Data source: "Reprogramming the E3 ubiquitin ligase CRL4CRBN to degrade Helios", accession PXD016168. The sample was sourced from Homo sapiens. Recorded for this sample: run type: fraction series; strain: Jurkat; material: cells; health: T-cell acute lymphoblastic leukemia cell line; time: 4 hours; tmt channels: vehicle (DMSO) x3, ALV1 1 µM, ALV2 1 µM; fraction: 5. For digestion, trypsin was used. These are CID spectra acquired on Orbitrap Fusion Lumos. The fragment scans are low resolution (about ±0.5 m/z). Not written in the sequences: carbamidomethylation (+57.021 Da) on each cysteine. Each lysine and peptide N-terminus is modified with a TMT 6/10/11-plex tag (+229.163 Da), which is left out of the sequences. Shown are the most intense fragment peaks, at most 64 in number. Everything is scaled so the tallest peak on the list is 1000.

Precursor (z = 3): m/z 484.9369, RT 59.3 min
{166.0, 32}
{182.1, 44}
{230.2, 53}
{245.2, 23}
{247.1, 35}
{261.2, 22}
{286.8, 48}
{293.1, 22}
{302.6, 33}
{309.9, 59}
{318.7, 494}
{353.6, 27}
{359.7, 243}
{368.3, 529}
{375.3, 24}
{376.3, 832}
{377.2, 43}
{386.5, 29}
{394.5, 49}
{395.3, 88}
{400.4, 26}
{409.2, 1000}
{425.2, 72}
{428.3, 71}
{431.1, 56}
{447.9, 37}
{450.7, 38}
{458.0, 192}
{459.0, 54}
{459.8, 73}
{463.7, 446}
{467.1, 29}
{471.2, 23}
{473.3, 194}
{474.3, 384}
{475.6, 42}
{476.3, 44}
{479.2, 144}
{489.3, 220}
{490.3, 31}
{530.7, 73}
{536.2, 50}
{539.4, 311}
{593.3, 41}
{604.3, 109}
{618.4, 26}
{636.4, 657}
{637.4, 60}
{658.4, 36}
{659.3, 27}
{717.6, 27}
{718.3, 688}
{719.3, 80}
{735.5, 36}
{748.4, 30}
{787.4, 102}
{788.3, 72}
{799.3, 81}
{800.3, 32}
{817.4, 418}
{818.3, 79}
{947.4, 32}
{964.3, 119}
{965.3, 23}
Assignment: NEMNVM[Oxidation]LK (99%)
Modifications: oxidation on M6; Matched intensity: 71%; Cleavages seen: 6 of 7; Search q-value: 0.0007; Source protein: Inositol monophosphatase 1 (IMPA1, P29218); Residues: 29-36; Species: Homo sapiens; Measured neutral mass: 1451.789 Da; Order taken from the database: N1-E2
Peaks accounted for:
{166.0, 32} unassigned
{182.1, 44} unassigned
{230.2, 53} unassigned
{245.2, 23} unassigned
{247.1, 35} unassigned
{261.2, 22} unassigned
{286.8, 48} unassigned
{293.1, 22} unassigned
{302.6, 33} unassigned
{309.9, 59} unassigned
{318.7, 494} y3^2
{353.6, 27} unassigned
{359.7, 243} b4^2
{368.3, 529} y4^2
{375.3, 24} unassigned
{376.3, 832} y1
{377.2, 43} y1+i
{386.5, 29} unassigned
{394.5, 49} unassigned
{395.3, 88} unassigned
{400.4, 26} unassigned
{409.2, 1000} b5^2
{425.2, 72} y5^2
{428.3, 71} unassigned
{431.1, 56} unassigned
{447.9, 37} unassigned
{450.7, 38} unassigned
{458.0, 192} unassigned
{459.0, 54} unassigned
{459.8, 73} unassigned
{463.7, 446} unassigned
{467.1, 29} unassigned
{471.2, 23} unassigned
{473.3, 194} b2
{474.3, 384} unassigned
{475.6, 42} unassigned
{476.3, 44} unassigned
{479.2, 144} precursor-H2O^3
{489.3, 220} y2
{490.3, 31} y2+i
{530.7, 73} unassigned
{536.2, 50} unassigned
{539.4, 311} b7^2
{593.3, 41} unassigned
{604.3, 109} b3
{618.4, 26} y3-H2O
{636.4, 657} y3
{637.4, 60} y3+i
{658.4, 36} unassigned
{659.3, 27} unassigned
{717.6, 27} unassigned
{718.3, 688} b4
{719.3, 80} b4+i
{735.5, 36} y4
{748.4, 30} unassigned
{787.4, 102} unassigned
{788.3, 72} unassigned
{799.3, 81} b5-H2O
{800.3, 32} unassigned
{817.4, 418} b5
{818.3, 79} b5+i
{947.4, 32} unassigned
{964.3, 119} b6
{965.3, 23} b6+i